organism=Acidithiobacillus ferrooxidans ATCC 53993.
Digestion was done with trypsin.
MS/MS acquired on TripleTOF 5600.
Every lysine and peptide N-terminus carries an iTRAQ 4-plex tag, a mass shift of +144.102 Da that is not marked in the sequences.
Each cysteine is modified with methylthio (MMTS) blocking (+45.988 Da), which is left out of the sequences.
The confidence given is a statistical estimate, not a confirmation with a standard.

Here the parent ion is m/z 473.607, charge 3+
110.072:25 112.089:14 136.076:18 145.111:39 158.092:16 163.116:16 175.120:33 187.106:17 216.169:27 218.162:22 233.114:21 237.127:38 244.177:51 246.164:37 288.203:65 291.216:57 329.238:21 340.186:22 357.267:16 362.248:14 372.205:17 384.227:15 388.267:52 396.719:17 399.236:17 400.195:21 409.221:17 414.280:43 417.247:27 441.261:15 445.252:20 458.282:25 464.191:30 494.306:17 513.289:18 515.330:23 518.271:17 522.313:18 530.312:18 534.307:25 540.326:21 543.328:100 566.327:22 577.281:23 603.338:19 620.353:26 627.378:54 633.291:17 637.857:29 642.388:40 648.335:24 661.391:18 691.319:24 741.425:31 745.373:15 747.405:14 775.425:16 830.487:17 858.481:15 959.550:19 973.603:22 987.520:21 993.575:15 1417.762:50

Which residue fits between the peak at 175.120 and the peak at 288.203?
The spacing comes out at 113.083. That corresponds to leucine or isoleucine (L/I), residue mass 113.084.

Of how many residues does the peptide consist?
It contains 10 residues.

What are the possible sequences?
TYLRNPLEIR
Estimated confidence: 99%
Lower-ranked matches: none found

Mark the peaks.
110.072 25 none
112.089 14 immonium R-NH3
136.076 18 immonium Y
145.111 39 cleaved tag
158.092 16 y1-NH3+
163.116 16 none
175.120 33 y1+
187.106 17 none
216.169 27 none
218.162 22 a1+
233.114 21 none
237.127 38 none
244.177 51 none
246.164 37 none
288.203 65 y2+
291.216 57 none
329.238 21 none
340.186 22 int PLE
357.267 16 none
362.248 14 none
372.205 17 none
384.227 15 none
388.267 52 none
396.719 17 none
399.236 17 y3-H2O+
400.195 21 none
409.221 17 b2+
414.280 43 none
417.247 27 y3+
441.261 15 none
445.252 20 b6++
458.282 25 none
464.191 30 none
494.306 17 a3+
513.289 18 none
515.330 23 none
518.271 17 none
522.313 18 b3+
530.312 18 none
534.307 25 none
540.326 21 none
543.328 100 none
566.327 22 b8++
577.281 23 none
603.338 19 none
620.353 26 none
627.378 54 y5+
633.291 17 none
637.857 29 none
642.388 40 none
648.335 24 none
661.391 18 b4-NH3+
691.319 24 none
741.425 31 y6+
745.373 15 none
747.405 14 none
775.425 16 b5-NH3+
830.487 17 none
858.481 15 none
959.550 19 none
973.603 22 none
987.520 21 none
993.575 15 y8-NH3+
1417.762 50 none

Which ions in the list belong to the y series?
y1, y2, y3, y5 and y6.

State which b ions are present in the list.
b2, b3, b6 and b8.

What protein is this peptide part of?
ATP-dependent RNA helicase DeaD (deaD, A0A2W1K6B6), residues 201 to 210.